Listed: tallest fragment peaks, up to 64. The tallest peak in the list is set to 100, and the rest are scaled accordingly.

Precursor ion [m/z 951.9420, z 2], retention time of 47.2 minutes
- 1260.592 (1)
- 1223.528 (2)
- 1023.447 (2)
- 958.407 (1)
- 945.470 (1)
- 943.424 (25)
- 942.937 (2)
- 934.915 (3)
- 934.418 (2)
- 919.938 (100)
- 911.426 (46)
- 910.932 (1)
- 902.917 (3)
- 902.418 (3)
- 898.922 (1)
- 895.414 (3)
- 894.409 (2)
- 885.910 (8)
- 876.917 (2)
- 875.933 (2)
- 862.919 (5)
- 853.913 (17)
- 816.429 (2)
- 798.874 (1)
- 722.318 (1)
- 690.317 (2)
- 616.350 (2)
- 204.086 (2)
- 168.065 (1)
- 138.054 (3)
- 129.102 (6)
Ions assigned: {"616.350": "y5", "816.429": "y7", "945.470": "y8", "1260.592": "y10", "958.407": "b7", "722.318": "b11^2", "885.910": "b14^2", "894.409": "b7-CH4SO", "1023.447": "b8-CH4SO", "1223.528": "b10-CH4SO", "919.938": "precursor-CH4SO^2", "942.937": "precursor-H2O^2", "943.424": "precursor-NH3^2", "895.414": "b7-CH4SO+i"}
Leading candidate: (pyro)-QVM(ox)REWEEAERQAKN
Estimated probability: 0.90
Runners-up: none found
Chemical formula: C79H123N25O28S
Monoisotopic mass: 1901.8690 Da
Precursor error: +0.2 ppm
Explained intensity: 60%
Cleavages seen: 6 of 14
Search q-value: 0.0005
Protein match: Amyloid-beta precursor protein (APP, P05067)
Location: 408-422
Species: Homo sapiens
Measured neutral mass: 1901.869 Da
Order taken from the database: Q1-E5, W6-E7, A9-E10, Q12-K14

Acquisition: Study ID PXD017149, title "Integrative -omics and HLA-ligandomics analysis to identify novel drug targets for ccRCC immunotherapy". In terms of species, the sample is from Homo sapiens. The sample: material: tumor tissue; clinical group: clear cell renal cell carcinoma; extract: HLA class II peptides (Tü39 and L243 immunoprecipitation). The peptides were analyzed without enzymatic digestion. Precursors were fragmented using HCD; instrument: LTQ Orbitrap.